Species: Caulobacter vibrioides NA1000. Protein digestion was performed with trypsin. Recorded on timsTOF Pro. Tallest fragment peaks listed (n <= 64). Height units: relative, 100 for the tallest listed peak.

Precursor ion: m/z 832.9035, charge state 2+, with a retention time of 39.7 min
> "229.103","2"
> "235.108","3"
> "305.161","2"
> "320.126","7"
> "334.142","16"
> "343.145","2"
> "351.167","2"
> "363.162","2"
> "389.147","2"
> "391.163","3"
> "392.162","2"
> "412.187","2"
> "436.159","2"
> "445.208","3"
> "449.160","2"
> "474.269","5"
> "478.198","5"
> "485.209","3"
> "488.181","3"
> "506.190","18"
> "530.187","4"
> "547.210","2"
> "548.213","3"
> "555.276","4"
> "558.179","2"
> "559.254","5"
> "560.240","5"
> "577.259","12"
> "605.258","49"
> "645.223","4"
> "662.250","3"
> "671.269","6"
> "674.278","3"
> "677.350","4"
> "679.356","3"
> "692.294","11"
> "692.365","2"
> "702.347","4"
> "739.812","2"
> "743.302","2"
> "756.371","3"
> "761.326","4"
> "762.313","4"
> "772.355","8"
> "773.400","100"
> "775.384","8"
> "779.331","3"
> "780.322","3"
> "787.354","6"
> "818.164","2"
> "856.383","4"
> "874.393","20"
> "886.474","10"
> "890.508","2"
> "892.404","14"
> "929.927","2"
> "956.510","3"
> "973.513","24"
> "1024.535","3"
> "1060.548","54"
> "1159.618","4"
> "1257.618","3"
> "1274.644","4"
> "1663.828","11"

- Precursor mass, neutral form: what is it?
  1663.792 Da, i.e. (m/z − 1.00728) × 2.

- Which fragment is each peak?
  229.10: int PM, 320.13: b3, 334.14: int DFA, 391.16: b4, 474.27: y4, 478.20: a5, 488.18: b5-H2O, 506.19: b5, 577.26: a6, 605.26: b6, 674.28: b7-H2O, 692.29: b7, 756.37: y7-NH3, 773.40: y7, 779.33: b8, 874.39: b9-H2O, 886.47: y8, 892.40: b9, 973.51: y9, 1060.55: y10, 1159.62: y11, 1257.62: y12-NH3, 1274.64: y12

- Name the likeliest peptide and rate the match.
  GDFADVSSIPMAAVER
Estimated confidence: 99%

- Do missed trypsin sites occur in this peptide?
  Zero missed sites.

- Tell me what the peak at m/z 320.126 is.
  The annotation at m/z 320.126 is b3, which stands for the first 3 residues (GDF), charge 1+.